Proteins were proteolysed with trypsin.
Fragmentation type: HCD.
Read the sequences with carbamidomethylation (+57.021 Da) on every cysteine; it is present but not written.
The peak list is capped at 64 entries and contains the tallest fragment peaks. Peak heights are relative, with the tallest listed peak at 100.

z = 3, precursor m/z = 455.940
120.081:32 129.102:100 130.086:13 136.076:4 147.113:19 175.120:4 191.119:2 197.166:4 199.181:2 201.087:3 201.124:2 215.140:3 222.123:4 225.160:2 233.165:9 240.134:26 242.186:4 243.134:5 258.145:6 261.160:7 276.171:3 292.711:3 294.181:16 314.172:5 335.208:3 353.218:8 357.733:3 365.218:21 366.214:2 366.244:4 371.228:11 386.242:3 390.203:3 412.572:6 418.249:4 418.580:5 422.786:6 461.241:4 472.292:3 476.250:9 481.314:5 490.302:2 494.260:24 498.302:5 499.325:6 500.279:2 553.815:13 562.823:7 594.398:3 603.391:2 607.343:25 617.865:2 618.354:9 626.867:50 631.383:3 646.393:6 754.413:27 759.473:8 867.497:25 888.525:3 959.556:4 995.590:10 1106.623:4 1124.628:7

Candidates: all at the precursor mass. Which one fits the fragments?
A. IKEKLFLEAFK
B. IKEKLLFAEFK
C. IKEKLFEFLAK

A, sequence IKEKLFLEAFK. Matched b and y ions: 16 for A, 13 for B and 14 for C.

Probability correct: 99%
Assignments: y1 = 147.11; y2 = 294.18; y3 = 365.22; y4 = 494.26; y5 = 607.34; y6 = 754.41; y7 = 867.50; y8 = 995.59; y8++ = 498.30; y9 = 1124.63; y9++ = 562.82; y10++ = 626.87; y10+++ = 418.25; b2 = 242.19; b3 = 371.23; b4 = 499.33; b6 = 759.47; y1-H2O = 129.10; y1-NH3 = 130.09; y2-H2O = 276.17; y4-H2O = 476.25; y9-H2O = 1106.62; y9-H2O++ = 553.82; y10-H2O++ = 617.87; y10-NH3++ = 618.35; b2-NH3 = 225.16; b3-H2O = 353.22; b4-H2O = 481.31; b5-H2O = 594.40; int EA = 201.09; int LE-CO = 215.14; int LF-CO = 233.17; int KE-H2O = 240.13; int LE = 243.13; int KE = 258.15; int LF = 261.16; int LEA = 314.17; int KEK = 386.24; int FLE = 390.20; int FLEA = 461.24; imm(F) = 120.08; y10+++ isotope = 418.58